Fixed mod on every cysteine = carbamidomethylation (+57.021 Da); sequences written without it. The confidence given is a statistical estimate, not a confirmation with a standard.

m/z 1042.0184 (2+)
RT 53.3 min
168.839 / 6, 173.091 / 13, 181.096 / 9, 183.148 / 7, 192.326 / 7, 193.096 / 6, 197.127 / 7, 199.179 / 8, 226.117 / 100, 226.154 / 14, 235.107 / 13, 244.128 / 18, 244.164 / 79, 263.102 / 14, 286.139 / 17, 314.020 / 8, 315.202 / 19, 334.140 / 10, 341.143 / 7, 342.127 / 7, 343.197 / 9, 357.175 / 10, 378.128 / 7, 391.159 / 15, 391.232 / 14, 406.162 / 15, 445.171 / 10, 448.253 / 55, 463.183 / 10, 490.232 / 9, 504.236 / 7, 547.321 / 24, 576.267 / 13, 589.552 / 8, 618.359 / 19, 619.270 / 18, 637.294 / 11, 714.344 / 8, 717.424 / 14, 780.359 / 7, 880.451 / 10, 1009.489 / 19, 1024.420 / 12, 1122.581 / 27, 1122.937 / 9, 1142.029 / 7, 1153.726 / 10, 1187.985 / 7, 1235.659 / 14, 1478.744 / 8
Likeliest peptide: ATAVDFDQLLEM(+31.99)VAVGFPK (prob. 90%)
Modified residues: dioxidation on M12 | Formula: C94H147N21O30S | Error: -5.8 ppm | Matched intensity: 73% | Bonds covered: 14 of 18 | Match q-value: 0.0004 | Observed mass: 2082.022 Da | Order taken from the database: A1-T2, D5-F6, D7-Q8, P18-K19
What each peak is: 244.164 y2; 391.232 y3; 448.253 y4; 547.321 y5; 618.359 y6; 717.424 y7; 880.451 y8; 1009.489 y9; 1122.581 y10; 1235.659 y11; 1478.744 y13; 173.091 b2; 244.128 b3; 343.197 b4; 226.154 y2-H2O; 226.117 b3-H2O; 315.202 a4; 235.107 int(DF-CO); 263.102 int(DF); 286.139 int(AVD); 334.140 int(M(+31.99)VA); 357.175 int(DQL); 378.128 int(DFD); 391.159 int(FDQ); 406.162 int(LEM(+31.99)); 463.183 int(EM(+31.99)VA)

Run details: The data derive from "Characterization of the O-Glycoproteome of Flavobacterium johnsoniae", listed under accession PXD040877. The sample was prepared from Flavobacterium johnsoniae UW101. Conditions of this sample: strain: UW101; material: soluble fraction; extract: SDS-PAGE gel bands, trypsin digest. Protease used: trypsin. These spectra were measured on Orbitrap Fusion Lumos.